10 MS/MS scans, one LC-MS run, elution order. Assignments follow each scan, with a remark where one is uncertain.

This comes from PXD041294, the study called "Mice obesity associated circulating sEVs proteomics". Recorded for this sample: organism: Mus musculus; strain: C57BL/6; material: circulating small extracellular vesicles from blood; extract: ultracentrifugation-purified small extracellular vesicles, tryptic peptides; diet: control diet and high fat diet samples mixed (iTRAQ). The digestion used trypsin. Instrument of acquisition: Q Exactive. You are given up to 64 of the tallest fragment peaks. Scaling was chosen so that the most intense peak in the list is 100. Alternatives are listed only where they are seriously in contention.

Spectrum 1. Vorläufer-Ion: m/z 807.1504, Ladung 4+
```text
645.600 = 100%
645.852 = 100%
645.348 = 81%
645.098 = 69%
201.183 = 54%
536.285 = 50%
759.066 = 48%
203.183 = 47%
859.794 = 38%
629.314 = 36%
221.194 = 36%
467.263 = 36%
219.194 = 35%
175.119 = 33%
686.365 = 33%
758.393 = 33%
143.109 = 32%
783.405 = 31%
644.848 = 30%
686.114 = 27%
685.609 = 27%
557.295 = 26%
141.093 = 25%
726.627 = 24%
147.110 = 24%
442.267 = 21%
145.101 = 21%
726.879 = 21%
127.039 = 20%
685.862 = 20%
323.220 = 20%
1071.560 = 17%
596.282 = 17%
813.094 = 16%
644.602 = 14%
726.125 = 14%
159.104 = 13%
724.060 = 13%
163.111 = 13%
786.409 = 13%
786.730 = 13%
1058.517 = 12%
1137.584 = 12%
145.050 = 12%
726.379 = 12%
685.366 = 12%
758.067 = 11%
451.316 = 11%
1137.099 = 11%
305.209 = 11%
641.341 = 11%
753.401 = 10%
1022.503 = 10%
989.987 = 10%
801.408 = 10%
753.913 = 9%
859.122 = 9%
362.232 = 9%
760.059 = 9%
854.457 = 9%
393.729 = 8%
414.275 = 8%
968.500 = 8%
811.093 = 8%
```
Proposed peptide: no peptide assigned
Precursor neutral mass: 3224.572 Da

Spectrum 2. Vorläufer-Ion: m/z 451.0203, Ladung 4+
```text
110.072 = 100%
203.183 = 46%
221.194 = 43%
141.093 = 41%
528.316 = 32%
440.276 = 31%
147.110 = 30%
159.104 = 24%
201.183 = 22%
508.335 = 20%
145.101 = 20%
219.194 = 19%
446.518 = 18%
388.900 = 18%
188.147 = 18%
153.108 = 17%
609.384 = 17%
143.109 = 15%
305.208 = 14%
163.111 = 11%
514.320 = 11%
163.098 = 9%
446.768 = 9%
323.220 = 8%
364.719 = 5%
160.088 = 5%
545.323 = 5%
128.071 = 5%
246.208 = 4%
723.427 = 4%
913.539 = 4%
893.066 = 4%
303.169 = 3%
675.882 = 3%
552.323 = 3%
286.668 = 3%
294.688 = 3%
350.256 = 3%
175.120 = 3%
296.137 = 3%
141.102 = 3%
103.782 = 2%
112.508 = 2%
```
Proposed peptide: no reliable match
Precursor neutral mass: 1800.052 Da

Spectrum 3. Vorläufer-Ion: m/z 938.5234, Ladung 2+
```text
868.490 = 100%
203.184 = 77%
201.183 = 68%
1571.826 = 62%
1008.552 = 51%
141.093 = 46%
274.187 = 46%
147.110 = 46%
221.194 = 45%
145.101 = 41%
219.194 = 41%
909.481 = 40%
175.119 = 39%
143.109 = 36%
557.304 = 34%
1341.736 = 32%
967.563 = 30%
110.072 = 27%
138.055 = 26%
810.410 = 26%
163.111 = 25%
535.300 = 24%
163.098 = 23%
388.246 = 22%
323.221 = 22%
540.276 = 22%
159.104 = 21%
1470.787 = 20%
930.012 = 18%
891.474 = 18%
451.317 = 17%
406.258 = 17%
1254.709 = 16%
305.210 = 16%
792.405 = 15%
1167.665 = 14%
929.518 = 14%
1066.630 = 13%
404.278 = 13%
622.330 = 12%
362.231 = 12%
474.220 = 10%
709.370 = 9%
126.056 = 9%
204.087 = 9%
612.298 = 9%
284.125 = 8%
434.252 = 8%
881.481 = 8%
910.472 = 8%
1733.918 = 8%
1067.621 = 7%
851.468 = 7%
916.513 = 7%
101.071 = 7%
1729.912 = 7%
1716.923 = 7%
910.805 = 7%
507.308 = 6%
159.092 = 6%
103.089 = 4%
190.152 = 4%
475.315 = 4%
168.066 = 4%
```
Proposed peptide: (itraq8)-TESSTVVPTLPGEVR (very high)
PTMs: an iTRAQ 8-plex tag on the N-terminus
Bond coverage: 10 of 14
Precursor neutral mass: 1875.032 Da
Residues the ladder does not order: P8-L10, P11-E13
Ion assignments:
  175.119 y1
  274.187 y2
  284.125 int PGE
  406.258 b1
  507.308 a2
  535.300 b2
  540.276 y5-NH3
  557.304 y5
  622.330 b3
  709.370 b4
  792.405 b5-H2O
  810.410 b5
  851.468 y8-NH3
  868.490 y8
  891.474 b6-H2O
  909.481 b6
  929.518 parent-H2O^2
  930.012 parent-NH3^2
  967.563 y9
  1008.552 b7
  1066.630 y10
  1167.665 y11
  1254.709 y12
  1341.736 y13
  1470.787 y14

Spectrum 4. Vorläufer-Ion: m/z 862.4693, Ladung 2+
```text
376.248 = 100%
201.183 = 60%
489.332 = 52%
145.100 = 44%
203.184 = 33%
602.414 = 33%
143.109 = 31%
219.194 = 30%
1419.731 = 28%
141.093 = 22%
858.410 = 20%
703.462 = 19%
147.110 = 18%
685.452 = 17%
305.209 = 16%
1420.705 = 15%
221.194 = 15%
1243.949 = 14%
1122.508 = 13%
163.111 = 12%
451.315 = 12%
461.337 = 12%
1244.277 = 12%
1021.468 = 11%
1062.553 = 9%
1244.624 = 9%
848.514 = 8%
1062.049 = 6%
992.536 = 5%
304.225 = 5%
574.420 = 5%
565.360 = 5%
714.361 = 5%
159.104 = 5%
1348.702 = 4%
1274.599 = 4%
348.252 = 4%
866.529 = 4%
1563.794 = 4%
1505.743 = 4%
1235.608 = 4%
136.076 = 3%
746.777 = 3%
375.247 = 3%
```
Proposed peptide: [+304.2054]-ALLTYGSC[+45.9877]NK[+304.2054] (high)
Precursor neutral mass: 1722.924 Da
Ion assignments:
  136.076 imm. Y
  305.209 cleaved tag
  348.252 a1
  376.248 b1
  451.315 y1
  461.337 a2
  489.332 b2
  565.360 y2
  574.420 a3
  602.414 b3
  685.452 b4-H2O
  703.462 b4
  714.361 y3
  848.514 b5-H2O
  858.410 y5
  866.529 b5
  1021.468 y6
  1122.508 y7
  1235.608 y8
  1348.702 y9

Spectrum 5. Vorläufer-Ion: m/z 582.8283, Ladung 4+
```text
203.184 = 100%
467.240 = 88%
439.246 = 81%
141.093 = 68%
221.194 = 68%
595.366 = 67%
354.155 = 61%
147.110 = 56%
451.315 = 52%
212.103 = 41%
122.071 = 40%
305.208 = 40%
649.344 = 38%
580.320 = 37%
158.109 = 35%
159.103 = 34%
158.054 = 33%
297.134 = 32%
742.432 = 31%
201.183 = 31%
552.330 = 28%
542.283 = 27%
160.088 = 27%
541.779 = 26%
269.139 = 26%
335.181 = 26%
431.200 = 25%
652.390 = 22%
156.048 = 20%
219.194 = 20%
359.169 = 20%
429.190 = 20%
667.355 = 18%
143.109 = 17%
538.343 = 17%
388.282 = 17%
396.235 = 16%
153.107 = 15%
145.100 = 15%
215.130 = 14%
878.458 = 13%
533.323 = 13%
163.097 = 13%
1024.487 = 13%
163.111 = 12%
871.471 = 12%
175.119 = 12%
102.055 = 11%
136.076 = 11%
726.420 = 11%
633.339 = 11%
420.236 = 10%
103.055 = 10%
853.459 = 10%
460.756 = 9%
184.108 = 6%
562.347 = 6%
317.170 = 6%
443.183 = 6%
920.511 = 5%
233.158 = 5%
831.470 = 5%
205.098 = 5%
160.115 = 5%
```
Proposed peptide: no peptide assigned
Precursor neutral mass: 2327.284 Da

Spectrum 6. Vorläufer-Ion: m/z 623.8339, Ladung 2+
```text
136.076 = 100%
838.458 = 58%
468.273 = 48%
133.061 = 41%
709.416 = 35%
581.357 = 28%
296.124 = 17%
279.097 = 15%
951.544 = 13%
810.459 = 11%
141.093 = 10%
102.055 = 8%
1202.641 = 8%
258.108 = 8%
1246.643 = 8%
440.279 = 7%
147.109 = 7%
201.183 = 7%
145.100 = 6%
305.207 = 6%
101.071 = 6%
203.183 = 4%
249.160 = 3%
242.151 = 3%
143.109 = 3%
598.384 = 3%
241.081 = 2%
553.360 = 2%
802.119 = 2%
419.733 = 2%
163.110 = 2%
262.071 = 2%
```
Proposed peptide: unassigned
Precursor neutral mass: 1245.653 Da

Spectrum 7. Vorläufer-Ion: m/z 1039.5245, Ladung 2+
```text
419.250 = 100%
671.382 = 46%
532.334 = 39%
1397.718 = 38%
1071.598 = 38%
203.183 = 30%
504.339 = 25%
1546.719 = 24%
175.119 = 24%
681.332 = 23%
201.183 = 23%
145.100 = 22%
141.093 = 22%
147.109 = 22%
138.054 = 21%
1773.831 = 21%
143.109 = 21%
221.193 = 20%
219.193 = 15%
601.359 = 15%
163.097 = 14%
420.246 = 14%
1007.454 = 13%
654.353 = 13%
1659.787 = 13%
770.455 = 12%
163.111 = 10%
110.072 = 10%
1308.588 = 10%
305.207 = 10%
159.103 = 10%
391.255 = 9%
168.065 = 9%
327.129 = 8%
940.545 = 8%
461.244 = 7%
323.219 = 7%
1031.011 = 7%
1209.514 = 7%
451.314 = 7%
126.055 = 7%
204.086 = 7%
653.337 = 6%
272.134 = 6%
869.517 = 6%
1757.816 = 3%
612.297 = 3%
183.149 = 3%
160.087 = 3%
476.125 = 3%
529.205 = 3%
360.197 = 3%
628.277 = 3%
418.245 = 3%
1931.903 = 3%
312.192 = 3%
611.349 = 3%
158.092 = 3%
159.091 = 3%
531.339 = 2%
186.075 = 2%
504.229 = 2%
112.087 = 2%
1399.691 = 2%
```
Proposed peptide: [+304.2054]-NIC[+45.9877]PNDMAVVPITANR (high)
Precursor neutral mass: 2077.034 Da
Ion assignments:
  112.087 imm. R-NH3
  158.092 y1-NH3
  175.119 y1
  272.134 y2-NH3
  312.192 int PIT
  327.129 int PND
  360.197 y3
  391.255 a1
  419.250 b1
  461.244 y4
  476.125 int C[+45.9877]PND
  504.339 a2
  529.205 int PNDMA
  532.334 b2
  628.277 int PNDMAV
  653.337 a3
  654.353 y6-NH3
  671.382 y6
  681.332 b3
  770.455 y7
  869.517 y8
  940.545 y9
  1007.454 b6
  1031.011 parent-NH3^2
  1071.598 y10
  1209.514 b8
  1308.588 b9
  1397.718 y13
  1546.719 y14
  1659.787 y15

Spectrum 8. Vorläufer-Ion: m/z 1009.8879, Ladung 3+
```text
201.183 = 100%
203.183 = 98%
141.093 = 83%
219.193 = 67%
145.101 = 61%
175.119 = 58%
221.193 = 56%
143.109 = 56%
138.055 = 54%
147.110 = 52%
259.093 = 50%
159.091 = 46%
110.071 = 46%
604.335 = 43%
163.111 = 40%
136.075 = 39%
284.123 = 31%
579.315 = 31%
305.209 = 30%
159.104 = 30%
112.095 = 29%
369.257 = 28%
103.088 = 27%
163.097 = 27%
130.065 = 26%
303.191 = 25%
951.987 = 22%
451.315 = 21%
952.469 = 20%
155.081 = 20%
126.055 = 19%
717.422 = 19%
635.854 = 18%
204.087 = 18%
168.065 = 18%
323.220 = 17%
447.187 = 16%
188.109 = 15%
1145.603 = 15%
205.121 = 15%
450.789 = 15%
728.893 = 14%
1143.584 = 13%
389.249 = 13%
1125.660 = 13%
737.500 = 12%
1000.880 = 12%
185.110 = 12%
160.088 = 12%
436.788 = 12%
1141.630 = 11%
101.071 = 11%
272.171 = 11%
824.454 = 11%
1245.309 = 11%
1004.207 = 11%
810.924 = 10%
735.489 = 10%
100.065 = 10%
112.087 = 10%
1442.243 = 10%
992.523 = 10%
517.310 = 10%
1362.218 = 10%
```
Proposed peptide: no peptide assigned
Precursor neutral mass: 3026.642 Da

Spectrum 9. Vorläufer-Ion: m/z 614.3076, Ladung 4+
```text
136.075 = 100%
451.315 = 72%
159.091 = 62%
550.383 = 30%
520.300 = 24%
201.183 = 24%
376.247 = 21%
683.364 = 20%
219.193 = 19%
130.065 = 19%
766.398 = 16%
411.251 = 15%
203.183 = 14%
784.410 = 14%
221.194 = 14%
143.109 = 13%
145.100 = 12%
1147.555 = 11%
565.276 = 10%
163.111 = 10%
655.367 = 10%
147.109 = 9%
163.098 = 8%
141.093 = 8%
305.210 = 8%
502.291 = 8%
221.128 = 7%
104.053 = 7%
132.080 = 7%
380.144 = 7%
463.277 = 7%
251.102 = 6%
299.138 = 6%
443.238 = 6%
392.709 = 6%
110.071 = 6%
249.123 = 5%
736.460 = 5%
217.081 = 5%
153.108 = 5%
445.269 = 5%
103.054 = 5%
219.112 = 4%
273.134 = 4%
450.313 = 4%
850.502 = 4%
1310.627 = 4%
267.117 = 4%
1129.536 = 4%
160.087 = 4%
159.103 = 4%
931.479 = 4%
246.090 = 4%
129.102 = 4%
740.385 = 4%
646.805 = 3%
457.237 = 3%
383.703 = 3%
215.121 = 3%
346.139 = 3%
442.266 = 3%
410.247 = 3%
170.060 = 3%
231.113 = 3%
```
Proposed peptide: (itraq8)-ASGYTFTDYYMNWVK(itraq8) (very high)
PTMs: an iTRAQ 8-plex tag on the N-terminus and an iTRAQ 8-plex tag on K15
Bond coverage: 12 of 14
Precursor neutral mass: 2453.201 Da
Residues the ladder does not order: T7-D8, Y10-M11
Ion assignments:
  104.053 imm. M
  136.075 imm. Y
  159.091 imm. W
  217.081 int TD
  221.128 int TF-CO
  231.113 int TF-H2O
  246.090 int MN
  249.123 int TF
  305.210 cleaved tag
  376.247 b1
  380.144 int TDY
  445.269 b2-H2O
  451.315 y1
  463.277 b2
  502.291 b3-H2O
  520.300 b3
  550.383 y2
  655.367 a4
  683.364 b4
  736.460 y3
  766.398 b5-H2O
  784.410 b5
  850.502 y4
  931.479 b6
  1129.536 b8-H2O
  1147.555 b8
  1310.627 b9

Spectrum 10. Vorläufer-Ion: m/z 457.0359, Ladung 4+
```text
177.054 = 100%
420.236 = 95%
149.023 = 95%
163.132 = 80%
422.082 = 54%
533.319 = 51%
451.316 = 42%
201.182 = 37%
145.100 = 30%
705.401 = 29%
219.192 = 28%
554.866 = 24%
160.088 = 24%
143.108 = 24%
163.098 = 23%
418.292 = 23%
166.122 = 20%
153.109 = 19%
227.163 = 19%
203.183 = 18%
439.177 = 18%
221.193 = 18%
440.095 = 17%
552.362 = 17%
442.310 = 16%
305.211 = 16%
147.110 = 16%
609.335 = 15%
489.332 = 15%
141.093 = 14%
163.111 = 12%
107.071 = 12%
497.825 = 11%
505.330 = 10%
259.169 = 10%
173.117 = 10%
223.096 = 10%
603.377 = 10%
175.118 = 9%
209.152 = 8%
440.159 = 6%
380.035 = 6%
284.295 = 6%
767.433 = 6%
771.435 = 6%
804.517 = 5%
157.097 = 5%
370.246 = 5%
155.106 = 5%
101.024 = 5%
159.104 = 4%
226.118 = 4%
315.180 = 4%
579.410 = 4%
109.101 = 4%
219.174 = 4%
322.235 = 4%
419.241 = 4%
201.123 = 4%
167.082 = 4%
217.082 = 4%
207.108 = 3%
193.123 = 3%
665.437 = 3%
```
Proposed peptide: not identified
Precursor neutral mass: 1824.114 Da